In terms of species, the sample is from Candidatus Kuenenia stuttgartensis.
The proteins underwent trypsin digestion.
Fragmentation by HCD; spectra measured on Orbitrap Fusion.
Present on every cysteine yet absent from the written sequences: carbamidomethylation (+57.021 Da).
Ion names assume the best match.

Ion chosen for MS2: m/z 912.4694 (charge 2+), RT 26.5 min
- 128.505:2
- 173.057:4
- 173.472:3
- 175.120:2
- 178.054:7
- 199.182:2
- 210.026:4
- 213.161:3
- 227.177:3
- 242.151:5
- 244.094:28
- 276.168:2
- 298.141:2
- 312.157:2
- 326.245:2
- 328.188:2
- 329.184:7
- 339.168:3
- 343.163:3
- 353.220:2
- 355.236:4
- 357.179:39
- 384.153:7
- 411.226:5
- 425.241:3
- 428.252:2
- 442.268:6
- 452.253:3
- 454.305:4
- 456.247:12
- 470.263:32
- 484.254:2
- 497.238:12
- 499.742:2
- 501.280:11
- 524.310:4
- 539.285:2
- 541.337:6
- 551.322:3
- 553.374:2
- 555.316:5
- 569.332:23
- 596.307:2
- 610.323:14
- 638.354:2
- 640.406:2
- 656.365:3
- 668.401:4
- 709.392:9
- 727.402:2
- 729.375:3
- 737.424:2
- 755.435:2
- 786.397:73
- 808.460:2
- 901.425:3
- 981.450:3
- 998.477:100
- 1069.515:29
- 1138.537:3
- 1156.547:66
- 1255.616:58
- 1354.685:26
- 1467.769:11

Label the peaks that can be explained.
175.12 → y(1) +R
276.17 → y(2) +T
501.28 → y(4) +PQ
729.38 → y(6) +PM
786.40 → y(7) +G
901.43 → y(8) +D
998.48 → y(9) +P
499.74 → y(9)++
1069.52 → y(10) +A
1156.55 → y(11) +S
1255.62 → y(12) +V
1354.69 → y(13) +V
1467.77 → y(14) +L
173.06 → b(2) +DG
244.09 → b(3) +A
357.18 → b(4) +I
470.26 → b(5) +L
569.33 → b(6) +V
668.40 → b(7) +V
755.44 → b(8) +S
484.25 → y(4)-NH3
981.45 → y(9)-NH3
1138.54 → y(11)-H2O
339.17 → b(4)-H2O
452.25 → b(5)-H2O
551.32 → b(6)-H2O
737.42 → b(8)-H2O
808.46 → b(9)-H2O
329.18 → a(4)
442.27 → a(5)
541.34 → a(6)
640.41 → a(7)
199.18 → internal-IL-CO
213.16 → internal-LV
227.18 → internal-IL
242.15 → internal-GAI
326.25 → internal-ILV
355.24 → internal-GAIL

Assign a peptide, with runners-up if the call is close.
DGAILVVSAPDGPMPQTR, probability 99%

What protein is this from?
Elongation factor Tu (tufA, Q1Q123, Kuenenia stuttgartiensis), residues 100 to 117 (not unique: other genes encoding it, 1).

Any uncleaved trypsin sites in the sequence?
No, none.

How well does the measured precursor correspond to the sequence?
From the calculated m/z, 912.4696, an error of -0.3 ppm follows.